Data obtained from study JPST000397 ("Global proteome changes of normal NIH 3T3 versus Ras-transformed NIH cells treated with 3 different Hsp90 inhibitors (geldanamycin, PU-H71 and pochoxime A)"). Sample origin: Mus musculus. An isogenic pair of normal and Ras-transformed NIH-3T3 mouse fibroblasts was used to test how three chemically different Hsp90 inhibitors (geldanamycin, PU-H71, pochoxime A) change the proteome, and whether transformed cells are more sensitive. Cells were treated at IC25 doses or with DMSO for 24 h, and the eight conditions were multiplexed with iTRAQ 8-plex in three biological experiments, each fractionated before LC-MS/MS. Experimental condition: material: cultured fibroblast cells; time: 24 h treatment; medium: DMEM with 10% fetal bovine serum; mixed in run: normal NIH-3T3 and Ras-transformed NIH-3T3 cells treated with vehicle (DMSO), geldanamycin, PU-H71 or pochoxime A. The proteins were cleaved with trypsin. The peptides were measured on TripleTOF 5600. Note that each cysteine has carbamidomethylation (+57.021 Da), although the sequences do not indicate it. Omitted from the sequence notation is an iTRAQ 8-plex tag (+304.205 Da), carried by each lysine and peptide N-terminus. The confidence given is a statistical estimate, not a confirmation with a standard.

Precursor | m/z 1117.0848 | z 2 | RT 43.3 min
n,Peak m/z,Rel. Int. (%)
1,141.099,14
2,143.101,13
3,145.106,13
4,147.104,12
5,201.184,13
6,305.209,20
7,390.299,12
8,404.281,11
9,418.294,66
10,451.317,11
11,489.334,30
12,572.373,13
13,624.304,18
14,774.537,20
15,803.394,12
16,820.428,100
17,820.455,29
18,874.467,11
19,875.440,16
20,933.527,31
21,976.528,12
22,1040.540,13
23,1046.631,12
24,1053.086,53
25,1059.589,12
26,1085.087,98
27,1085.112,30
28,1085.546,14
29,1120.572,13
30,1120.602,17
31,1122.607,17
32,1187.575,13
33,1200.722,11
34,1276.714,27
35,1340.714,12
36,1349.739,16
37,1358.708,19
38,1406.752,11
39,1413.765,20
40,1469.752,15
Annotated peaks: 624.304 = y6 | 820.428 = y8 +PV | 933.527 = y9 +L | 1340.714 = y12 +FM[Oxidation]I | 1469.752 = y13 +E | 418.294 = b1 +L | 489.334 = b2 +A | 1040.540 = b6 | 1187.575 = b7 +M[Oxidation] | 1413.765 = b9 +IL | 803.394 = y8-NH3 | 1276.714 = y12-CH4SO | 572.373 = b3-CH4SO | 1349.739 = b9-CH4SO | 390.299 = a1 | 1085.087 = prec-CH4SO^2
Best match: LAM[Oxidation]QEFM[Oxidation]ILPVGASSFR
Chance of being right: 0.99
Modifications: oxidation on M3 and oxidation on M7 | Molecular formula: C93[13C]7H161N24[15N]O28S2 | Calculated mass: 2232.1590 Da | Mass error: -1.7 ppm | Bonds covered: 9 of 16 | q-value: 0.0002